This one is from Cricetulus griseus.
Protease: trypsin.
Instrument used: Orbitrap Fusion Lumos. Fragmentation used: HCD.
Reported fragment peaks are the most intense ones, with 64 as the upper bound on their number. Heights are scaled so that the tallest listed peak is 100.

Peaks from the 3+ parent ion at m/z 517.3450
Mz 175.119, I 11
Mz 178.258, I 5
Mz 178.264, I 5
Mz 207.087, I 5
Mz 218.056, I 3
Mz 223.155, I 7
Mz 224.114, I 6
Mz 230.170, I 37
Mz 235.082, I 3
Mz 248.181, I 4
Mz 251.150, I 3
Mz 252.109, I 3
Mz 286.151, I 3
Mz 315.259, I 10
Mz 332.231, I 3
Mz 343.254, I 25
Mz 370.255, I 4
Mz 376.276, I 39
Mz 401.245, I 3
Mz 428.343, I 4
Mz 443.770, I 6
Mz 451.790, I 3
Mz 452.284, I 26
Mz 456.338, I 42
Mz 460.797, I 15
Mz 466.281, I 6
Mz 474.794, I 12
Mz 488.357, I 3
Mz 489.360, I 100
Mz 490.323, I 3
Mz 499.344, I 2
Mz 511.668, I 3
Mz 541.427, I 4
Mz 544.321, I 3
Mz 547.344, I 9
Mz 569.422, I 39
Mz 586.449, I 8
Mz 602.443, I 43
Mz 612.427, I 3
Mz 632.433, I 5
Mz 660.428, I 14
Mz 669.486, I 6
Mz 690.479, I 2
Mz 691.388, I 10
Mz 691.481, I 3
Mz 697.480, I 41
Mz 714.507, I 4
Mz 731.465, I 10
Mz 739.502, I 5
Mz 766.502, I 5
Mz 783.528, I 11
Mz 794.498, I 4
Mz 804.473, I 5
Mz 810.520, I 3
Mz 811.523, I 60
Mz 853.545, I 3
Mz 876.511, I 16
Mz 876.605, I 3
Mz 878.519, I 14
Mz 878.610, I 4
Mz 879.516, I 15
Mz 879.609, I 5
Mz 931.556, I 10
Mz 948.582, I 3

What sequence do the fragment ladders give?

Charge 3+ and m/z 517.3450 put the neutral mass of the precursor at 1549.013 Da.

y ladder from the C-terminus, baseline water + proton = 19.018:
y1 376.276: +357.258 = K(+229.16)
y2 489.360: +113.084 = L/I
y3 602.443: +113.083 = L/I
y4 739.502: +137.059 = H
y5 853.545: +114.043 = N
Intact peptide (MH+) less the final y ion: 696.48 = a gap, not read here

b series (read from the N-terminus; start 1.007, a proton):
b1 343.254: +342.247 = L/I with the terminal +229.16
b2 456.338: +113.084 = L/I
b3 569.422: +113.084 = L/I
b4 697.480: +128.058 = Q
b5 811.523: +114.043 = N
b6 948.582: +137.059 = H
The gap from the last b ion to the whole peptide (MH+, less water) is 583.43, which corresponds to a gap, not read here

With a calculated mass of 1549.012 Da, [+229.1629]-LLLQNHILK[+229.1629] is the matched peptide. Caveat: nothing in these steps tells L from I.

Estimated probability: 99%
Peak identities: y1 376.28, y2 489.36, y3 602.44, y4 739.50, y4²⁺ 370.26, y5 853.55, b1 343.25, b2 456.34, b3 569.42, b4 697.48, b5 811.52, b6 948.58, b6²⁺ 474.79, b5-NH3 794.50, b6-NH3 931.56, b6-NH3²⁺ 466.28, a1 315.26, a2 428.34, a3 541.43, a4 669.49, a5 783.53, p-NH3³⁺ 511.67, int(HI-CO) 223.16, int(NH-CO) 224.11, int(HI) 251.15, int(NH) 252.11, whole tag 230.17